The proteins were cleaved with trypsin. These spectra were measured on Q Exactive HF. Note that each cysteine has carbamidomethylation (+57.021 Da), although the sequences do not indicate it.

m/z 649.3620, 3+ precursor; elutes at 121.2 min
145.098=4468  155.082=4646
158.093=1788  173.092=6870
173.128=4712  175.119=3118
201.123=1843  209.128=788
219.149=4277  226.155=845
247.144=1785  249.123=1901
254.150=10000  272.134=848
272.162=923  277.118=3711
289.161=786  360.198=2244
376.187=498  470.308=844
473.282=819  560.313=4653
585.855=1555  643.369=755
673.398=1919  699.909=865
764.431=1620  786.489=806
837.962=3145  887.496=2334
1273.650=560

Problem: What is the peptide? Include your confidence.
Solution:
  ATVFELDLDRILSLAGGR, 99%

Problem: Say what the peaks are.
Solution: a2 (145.098); b2-H2O (155.082); y1-NH3 (158.093); b2 (173.092); internal TV-CO (173.128); y1 (175.119); internal TV (201.123); internal VF-CO (219.149); internal VF (247.144); internal FE-CO (249.123); b3-H2O (254.150); y3-NH3 (272.134); b3 (272.162); internal FE (277.118); y3 (289.161); y4 (360.198); internal VFE (376.187); internal RILS (470.308); y5 (473.282); y6 (560.313); y11++ (585.855); y12++ (643.369); y7 (673.398); y13++ (699.909); y14++ (764.431); y8 (786.489); y15++ (837.962); y16++ (887.496)

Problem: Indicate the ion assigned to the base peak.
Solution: Ion: b3-H2O. m/z: 254.150. Corresponds to the first 3 residues (ATV), charge 1+ after loss of water.